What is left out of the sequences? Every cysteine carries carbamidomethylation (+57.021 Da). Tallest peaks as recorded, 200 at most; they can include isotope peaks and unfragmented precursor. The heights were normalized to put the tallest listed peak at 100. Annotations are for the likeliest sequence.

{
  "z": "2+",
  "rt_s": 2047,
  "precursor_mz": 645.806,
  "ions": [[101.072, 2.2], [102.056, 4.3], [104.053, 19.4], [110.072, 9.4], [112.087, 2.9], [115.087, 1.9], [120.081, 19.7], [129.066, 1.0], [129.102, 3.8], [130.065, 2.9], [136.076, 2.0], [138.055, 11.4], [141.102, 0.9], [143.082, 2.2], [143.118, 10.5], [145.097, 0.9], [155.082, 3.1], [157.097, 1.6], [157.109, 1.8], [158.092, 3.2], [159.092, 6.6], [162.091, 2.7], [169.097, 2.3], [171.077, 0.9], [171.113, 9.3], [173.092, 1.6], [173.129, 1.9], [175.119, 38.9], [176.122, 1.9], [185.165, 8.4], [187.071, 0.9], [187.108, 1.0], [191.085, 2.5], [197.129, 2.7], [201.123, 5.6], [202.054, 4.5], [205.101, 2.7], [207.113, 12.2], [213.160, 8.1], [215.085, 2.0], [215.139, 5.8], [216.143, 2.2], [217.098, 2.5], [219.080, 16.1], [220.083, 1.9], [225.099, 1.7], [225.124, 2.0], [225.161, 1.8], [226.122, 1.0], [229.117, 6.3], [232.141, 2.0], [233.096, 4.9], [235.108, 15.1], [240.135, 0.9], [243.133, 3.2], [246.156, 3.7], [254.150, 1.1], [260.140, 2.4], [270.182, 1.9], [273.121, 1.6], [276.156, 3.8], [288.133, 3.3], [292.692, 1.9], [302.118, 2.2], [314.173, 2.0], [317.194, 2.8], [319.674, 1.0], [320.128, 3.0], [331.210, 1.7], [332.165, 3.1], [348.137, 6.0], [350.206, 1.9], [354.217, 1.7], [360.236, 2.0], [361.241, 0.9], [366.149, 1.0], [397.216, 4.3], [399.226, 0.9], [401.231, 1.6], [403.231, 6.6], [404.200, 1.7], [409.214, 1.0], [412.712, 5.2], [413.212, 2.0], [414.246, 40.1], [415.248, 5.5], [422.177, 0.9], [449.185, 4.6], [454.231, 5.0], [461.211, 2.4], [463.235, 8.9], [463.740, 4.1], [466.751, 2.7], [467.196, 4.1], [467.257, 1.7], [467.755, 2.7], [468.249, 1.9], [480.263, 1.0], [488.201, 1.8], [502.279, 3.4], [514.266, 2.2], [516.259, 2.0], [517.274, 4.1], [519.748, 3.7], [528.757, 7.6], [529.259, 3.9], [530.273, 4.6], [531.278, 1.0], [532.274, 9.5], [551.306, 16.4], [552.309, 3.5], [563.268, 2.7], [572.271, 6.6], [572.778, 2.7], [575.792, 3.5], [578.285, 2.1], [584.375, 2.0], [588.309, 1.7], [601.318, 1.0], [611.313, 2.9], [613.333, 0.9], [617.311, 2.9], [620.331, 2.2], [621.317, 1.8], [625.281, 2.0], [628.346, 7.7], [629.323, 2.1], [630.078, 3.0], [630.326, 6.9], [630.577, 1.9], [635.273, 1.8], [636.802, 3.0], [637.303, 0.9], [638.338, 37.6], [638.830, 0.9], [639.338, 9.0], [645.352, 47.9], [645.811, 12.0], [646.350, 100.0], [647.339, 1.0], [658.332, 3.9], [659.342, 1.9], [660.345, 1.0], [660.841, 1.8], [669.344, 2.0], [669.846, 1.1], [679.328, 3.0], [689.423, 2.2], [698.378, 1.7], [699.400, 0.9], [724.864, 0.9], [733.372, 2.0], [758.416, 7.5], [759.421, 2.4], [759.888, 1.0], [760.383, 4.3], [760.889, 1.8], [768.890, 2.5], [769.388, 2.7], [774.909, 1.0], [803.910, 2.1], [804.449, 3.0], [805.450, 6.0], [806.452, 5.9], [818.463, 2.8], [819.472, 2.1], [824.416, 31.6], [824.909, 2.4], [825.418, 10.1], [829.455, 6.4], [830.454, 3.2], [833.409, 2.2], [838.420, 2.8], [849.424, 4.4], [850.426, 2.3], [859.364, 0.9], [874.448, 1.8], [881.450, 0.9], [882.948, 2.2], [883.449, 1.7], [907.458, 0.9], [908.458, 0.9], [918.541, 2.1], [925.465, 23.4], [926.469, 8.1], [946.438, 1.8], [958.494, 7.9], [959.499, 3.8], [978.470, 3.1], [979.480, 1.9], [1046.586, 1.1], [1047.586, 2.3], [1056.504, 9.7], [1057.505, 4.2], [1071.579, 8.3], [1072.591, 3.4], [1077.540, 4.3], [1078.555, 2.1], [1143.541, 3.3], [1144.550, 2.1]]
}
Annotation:
ion	m/z
imm M	104.053
imm H	110.072
imm R-NH3	112.087
internal AA-CO	115.087
imm F	120.081
internal PA-CO	141.102
internal AA	143.082
y1-H2O	157.109
y1-NH3	158.092
imm W	159.092
internal PA	169.097
y1	175.119
y1 iso1	176.122
internal SM-CO	191.085
internal MT-CO	205.101
a2	207.113
internal MT-H2O	215.085
b2-H2O	217.098
internal SM	219.080
internal SM iso1	220.083
internal SH	225.099
internal MT	233.096
b2	235.108
internal PAA	240.135
y2	246.156
internal TW-CO	260.140
y5++	276.156
internal TW	288.133
internal SMT-H2O	302.118
y3	317.194
y6++	319.674
internal SMT	320.128
b3-H2O	348.137
b3	366.149
y4-NH3	397.216
y7-NH3++	404.200
y7++	412.712
y7++ iso1	413.212
y4	414.246
y4 iso1	415.248
b4-H2O	449.185
y8-H2O++	454.231
y8++	463.235
y8++ iso1	463.740
b4	467.196
y9-H2O++	519.748
y9++	528.757
y9++ iso1	529.259
y5	551.306
y5 iso1	552.309
y10-H2O++	563.268
y10++	572.271
y10++ iso1	572.778
y6-H2O	620.331
y6-NH3	621.317
precursor-H2O++	636.802
precursor-H2O++ iso1	637.303
y6	638.338
y6 iso1	639.338
precursor++	645.811
y7	824.416
y7 iso1	825.418
b7-H2O	859.364
y8-H2O	907.458
y8-H2O iso1	908.458
y8	925.465
y8 iso1	926.469
y9	1056.504
y9 iso1	1057.505
y10	1143.541
y10 iso1	1144.550
Sequence: FSMTWSHPAAR
Reliability: 0.99
Chemical formula: C58H83N17O15S
Calculated monoisotopic mass: 1289.5975 Da
Explained intensity: 49%
Backbone bonds with an ion: 10 of 10
Protein's organism: Frankia alni
Neutral mass: 1289.597 Da
Looks chimeric with: AVVEAQGFTAFDDRPRR (3+), giving b2 171.113, b3 270.182, b4 399.226, y4 584.375, y5 699.400

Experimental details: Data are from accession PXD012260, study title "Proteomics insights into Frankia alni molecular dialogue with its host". Source organism: Frankia alni ACN14a. The protein sample was treated with trypsin for digestion. Spectra were acquired on Q Exactive.